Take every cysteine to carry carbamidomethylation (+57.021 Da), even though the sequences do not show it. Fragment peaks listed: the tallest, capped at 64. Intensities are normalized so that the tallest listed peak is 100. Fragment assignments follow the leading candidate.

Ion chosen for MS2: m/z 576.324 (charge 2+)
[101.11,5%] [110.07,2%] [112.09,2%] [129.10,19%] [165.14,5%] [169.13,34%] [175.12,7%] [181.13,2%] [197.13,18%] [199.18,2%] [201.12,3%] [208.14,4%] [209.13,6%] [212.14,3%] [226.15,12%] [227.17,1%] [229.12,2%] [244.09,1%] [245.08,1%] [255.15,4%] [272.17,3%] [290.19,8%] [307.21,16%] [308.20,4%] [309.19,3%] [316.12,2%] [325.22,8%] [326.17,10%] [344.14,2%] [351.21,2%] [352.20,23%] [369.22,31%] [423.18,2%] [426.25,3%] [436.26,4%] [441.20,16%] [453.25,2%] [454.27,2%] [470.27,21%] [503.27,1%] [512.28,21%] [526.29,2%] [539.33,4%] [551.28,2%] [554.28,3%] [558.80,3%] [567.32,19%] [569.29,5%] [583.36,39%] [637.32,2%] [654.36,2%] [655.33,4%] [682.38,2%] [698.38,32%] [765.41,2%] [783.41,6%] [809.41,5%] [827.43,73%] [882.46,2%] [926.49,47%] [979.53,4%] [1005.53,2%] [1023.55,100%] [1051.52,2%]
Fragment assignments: 175.12 (y(1)); 272.17 (y(2)); 369.22 (y(3)); 470.27 (y(4)); 583.36 (y(5)); 698.38 (y(6)); 827.43 (y(7)); 926.49 (y(8)); 1023.55 (y(9)); 512.28 (y(9)^2); 226.15 (b(2)); 325.22 (b(3)); 454.27 (b(4)); 569.29 (b(5)); 682.38 (b(6)); 255.15 (y(2)-NH3); 351.21 (y(3)-H2O); 352.20 (y(3)-NH3); 453.25 (y(4)-NH3); 809.41 (y(7)-H2O); 1005.53 (y(9)-H2O); 503.27 (y(9)-H2O^2); 208.14 (b(2)-H2O); 209.13 (b(2)-NH3); 307.21 (b(3)-H2O); 308.20 (b(3)-NH3); 436.26 (b(4)-H2O); 551.28 (b(5)-H2O); 765.41 (b(7)-H2O); 101.11 (a(1)); 567.32 (precursor-H2O^2); 169.13 (internal-PV-CO); 197.13 (internal-PV); 201.12 (internal-VE-CO); 229.12 (internal-VE); 245.08 (internal-ED); 326.17 (internal-PVE); 344.14 (internal-VED); 441.20 (internal-PVED); 554.28 (internal-PVEDI); 655.33 (internal-PVEDIT); 112.09 (immonium R-NH3)
Top candidate: KPVEDITPPR 99%
PTMs: none | Chemical formula: C51H86N14O16 | Theoretical neutral mass: 1150.6346 Da | Explained intensity: 88% | Bond coverage: 9 of 9 | Neutral mass: 1150.633 Da

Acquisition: Sample conditions: run type: standard. Precursor fragmentation: HCD. Source: synthetic peptides.